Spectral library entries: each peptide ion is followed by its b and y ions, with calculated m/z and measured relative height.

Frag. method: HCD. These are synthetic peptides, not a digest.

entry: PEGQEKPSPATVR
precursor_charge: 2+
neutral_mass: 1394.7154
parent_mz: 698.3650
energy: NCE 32
peaks:
  - [175.119, 9, "y1"]
  - [227.103, 11, "b2"]
  - [284.124, 10, "b3"]
  - [375.235, 2, "y3"]
  - [412.183, 13, "b4"]
  - [428.256, 2, "y8²⁺"]
  - [541.225, 17, "b5"]
  - [543.325, 5, "y5"]
  - [585.317, 28, "y11²⁺"]
  - [630.357, 3, "y6"]
  - [649.839, 13, "y12²⁺"]
  - [669.320, 17, "b6"]
  - [727.410, 100, "y7"]
  - [766.373, 2, "b7"]
  - [855.505, 22, "y8"]
  - [984.547, 16, "y9"]
  - [1112.606, 2, "y10"]
  - [1169.627, 9, "y11"]
  - [1298.670, 3, "y12"]

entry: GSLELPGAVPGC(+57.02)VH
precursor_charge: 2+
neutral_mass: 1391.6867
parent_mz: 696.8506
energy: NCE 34
peaks:
  - [145.061, 1, "b2"]
  - [156.077, 12, "y1"]
  - [255.145, 6, "y2"]
  - [258.145, 14, "b3"]
  - [370.181, 2, "y7²⁺"]
  - [387.187, 24, "b4"]
  - [415.176, 8, "y3"]
  - [447.219, 7, "y9²⁺"]
  - [472.197, 4, "y4"]
  - [500.271, 3, "b5"]
  - [503.761, 1, "y10²⁺"]
  - [569.250, 100, "y5"]
  - [597.324, 1, "b6"]
  - [668.318, 6, "y6"]
  - [725.383, 1, "b8"]
  - [739.356, 3, "y7"]
  - [796.377, 5, "y8"]
  - [824.451, 1, "b9"]
  - [893.430, 37, "y9"]
  - [1006.514, 2, "y10"]
  - [1135.556, 1, "y11"]

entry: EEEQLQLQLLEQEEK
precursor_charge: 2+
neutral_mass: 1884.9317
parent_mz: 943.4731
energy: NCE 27
peaks:
  - [147.113, 7, "y1"]
  - [259.092, 16, "b2"]
  - [276.155, 12, "y2"]
  - [388.135, 12, "b3"]
  - [405.198, 11, "y3"]
  - [516.194, 24, "b4"]
  - [533.257, 28, "y4"]
  - [629.278, 33, "b5"]
  - [662.299, 60, "y5"]
  - [749.909, 3, "y12²⁺"]
  - [757.336, 18, "b6"]
  - [775.383, 56, "y6"]
  - [870.420, 22, "b7"]
  - [888.467, 60, "y7"]
  - [1016.526, 71, "y8"]
  - [1111.563, 19, "b9"]
  - [1129.610, 100, "y9"]
  - [1224.647, 7, "b10"]
  - [1257.668, 87, "y10"]
  - [1353.690, 8, "b11"]
  - [1370.753, 48, "y11"]
  - [1481.748, 4, "b12"]
  - [1498.811, 7, "y12"]
  - [1610.791, 2, "b13"]
  - [1627.854, 4, "y13"]

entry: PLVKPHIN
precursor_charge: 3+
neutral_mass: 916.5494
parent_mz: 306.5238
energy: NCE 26
peaks:
  - [133.061, 74, "y1"]
  - [211.144, 100, "b2"]
  - [219.657, 2, "b4²⁺"]
  - [246.145, 8, "y2"]
  - [304.679, 4, "y5²⁺"]
  - [310.213, 16, "b3"]
  - [336.713, 62, "b6²⁺"]
  - [354.214, 4, "y6²⁺"]
  - [383.204, 18, "y3"]
  - [393.255, 9, "b7²⁺"]
  - [410.756, 9, "y7²⁺"]
  - [438.307, 5, "b4"]
  - [480.257, 43, "y4"]
  - [608.352, 28, "y5"]
  - [672.419, 24, "b6"]
  - [707.420, 10, "y6"]

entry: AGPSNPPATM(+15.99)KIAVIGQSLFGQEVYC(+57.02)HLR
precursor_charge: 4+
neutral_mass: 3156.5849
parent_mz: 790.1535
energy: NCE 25
peaks:
  - [129.066, 1, "b2"]
  - [175.119, 12, "y1"]
  - [226.119, 6, "b3"]
  - [288.203, 4, "y2"]
  - [313.151, 5, "b4"]
  - [427.194, 16, "b5"]
  - [581.277, 3, "y9²⁺"]
  - [585.293, 4, "y4"]
  - [591.303, 4, "b12²⁺"]
  - [654.811, 5, "y10²⁺"]
  - [676.356, 6, "b14²⁺"]
  - [711.353, 7, "y11²⁺"]
  - [732.898, 3, "b15²⁺"]
  - [748.356, 5, "y5"]
  - [754.869, 3, "y12²⁺"]
  - [789.077, 7, "y20³⁺"]
  - [822.759, 6, "y21³⁺"]
  - [847.409, 28, "y14²⁺"]
  - [847.424, 28, "y6"]
  - [878.789, 18, "y23³⁺"]
  - [903.951, 13, "y15²⁺"]
  - [911.140, 100, "y24³⁺"]
  - [949.154, 14, "y25³⁺"]
  - [953.486, 9, "y16²⁺"]
  - [976.467, 6, "y7"]
  - [978.165, 4, "y26³⁺"]
  - [989.004, 20, "y17²⁺"]
  - [1045.546, 6, "y18²⁺"]
  - [1161.547, 10, "y9"]
  - [1183.111, 5, "y20²⁺"]

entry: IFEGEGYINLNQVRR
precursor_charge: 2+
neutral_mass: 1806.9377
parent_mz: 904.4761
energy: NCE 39
peaks:
  - [175.119, 100, "y1"]
  - [261.160, 59, "b2"]
  - [331.220, 6, "y2"]
  - [390.202, 7, "b3"]
  - [430.288, 4, "y3"]
  - [447.224, 5, "b4"]
  - [450.262, 8, "y7²⁺"]
  - [506.804, 10, "y8²⁺"]
  - [558.347, 5, "y4"]
  - [576.266, 3, "b5"]
  - [588.336, 5, "y9²⁺"]
  - [616.847, 55, "y10²⁺"]
  - [633.288, 3, "b6"]
  - [672.390, 8, "y5"]
  - [681.368, 8, "y11²⁺"]
  - [709.879, 51, "y12²⁺"]
  - [774.400, 15, "y13²⁺"]
  - [785.474, 8, "y6"]
  - [796.351, 5, "b7"]
  - [847.934, 35, "y14²⁺"]
  - [899.517, 14, "y7"]
  - [1012.601, 7, "y8"]
  - [1136.562, 2, "b10"]
  - [1175.664, 3, "y9"]
  - [1232.686, 8, "y10"]
  - [1418.750, 7, "y12"]
  - [1547.792, 5, "y13"]
  - [1633.833, 5, "b14"]

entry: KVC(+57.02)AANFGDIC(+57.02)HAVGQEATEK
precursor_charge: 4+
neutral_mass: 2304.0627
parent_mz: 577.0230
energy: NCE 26
peaks:
  - [147.113, 19, "y1"]
  - [265.641, 4, "b5²⁺"]
  - [276.155, 5, "y2"]
  - [322.663, 6, "b6²⁺"]
  - [377.203, 5, "y3"]
  - [388.201, 5, "b3"]
  - [396.197, 6, "b7²⁺"]
  - [424.708, 3, "b8²⁺"]
  - [448.240, 8, "y4"]
  - [459.238, 15, "b4"]
  - [530.276, 19, "b5"]
  - [535.267, 5, "y10²⁺"]
  - [538.763, 4, "b10²⁺"]
  - [554.591, 13, "y15³⁺"]
  - [615.283, 33, "y11²⁺"]
  - [644.318, 50, "b6"]
  - [671.825, 26, "y12²⁺"]
  - [687.308, 12, "b12²⁺"]
  - [729.338, 43, "y13²⁺"]
  - [757.849, 100, "y14²⁺"]
  - [762.363, 22, "y7"]
  - [772.361, 7, "b14²⁺"]
  - [791.387, 7, "b7"]
  - [831.383, 30, "y15²⁺"]
  - [861.431, 9, "y8"]
  - [888.404, 10, "y16²⁺"]
  - [932.468, 7, "y9"]
  - [963.435, 4, "b9"]
  - [1069.527, 3, "y10"]